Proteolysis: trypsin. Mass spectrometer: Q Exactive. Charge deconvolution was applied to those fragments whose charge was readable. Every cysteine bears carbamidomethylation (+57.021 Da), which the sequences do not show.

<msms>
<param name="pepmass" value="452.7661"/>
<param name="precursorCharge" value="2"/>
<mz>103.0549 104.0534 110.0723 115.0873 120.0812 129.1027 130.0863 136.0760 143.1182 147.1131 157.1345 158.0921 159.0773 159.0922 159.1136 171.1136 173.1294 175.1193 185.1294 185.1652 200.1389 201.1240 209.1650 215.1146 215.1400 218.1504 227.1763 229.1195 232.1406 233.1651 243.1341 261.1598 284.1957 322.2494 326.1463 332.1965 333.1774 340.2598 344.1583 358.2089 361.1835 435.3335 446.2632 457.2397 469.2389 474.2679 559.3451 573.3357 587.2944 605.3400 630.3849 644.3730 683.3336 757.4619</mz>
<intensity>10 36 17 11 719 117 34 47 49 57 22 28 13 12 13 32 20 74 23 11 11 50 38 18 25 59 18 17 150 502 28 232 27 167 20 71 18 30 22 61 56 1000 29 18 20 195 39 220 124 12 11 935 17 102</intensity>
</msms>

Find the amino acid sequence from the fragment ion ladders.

The precursor, m/z 452.7661 with charge state 2+, has neutral mass 903.518 Da.

The y-ion series, read from the C-terminus, with a start of 19.018 (water plus a proton):
y1 175.1193: +156.1015 = R
y2 232.1406: +57.0213 = G
y3 361.1835: +129.0429 = E
y4 474.2679: +113.0844 = L/I
y5 573.3357: +99.0678 = V
y6 644.3730: +71.0373 = A
y7 757.4619: +113.0889 = L/I
Step from the last y ion to MH+: 147.06 = F

With a proton (1.007) as the starting point, the b ladder from the N-terminus reads:
b2 261.1598: +260.1525 = a mass that would fit F + L/I
b3 332.1965: +71.0367 = A

The assignment is FLAVLEGR, and calculation gives its mass as 903.518 Da. Note that the steps do not separate L from I.

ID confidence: confident, 99%
Annotation:
120.0812 Imm-F
143.1182 internal AV-CO
157.1345 internal LA-CO
158.0921 y1-NH3
171.1136 internal AV
175.1193 y1
185.1294 internal LA
215.1146 y2-NH3
215.1400 internal LE-CO
232.1406 y2
233.1651 a2
243.1341 internal LE
261.1598 b2
284.1957 internal LAV
332.1965 b3
344.1583 y3-NH3
361.1835 y3
457.2397 y4-NH3
474.2679 y4
573.3357 y5
644.3730 y6
757.4619 y7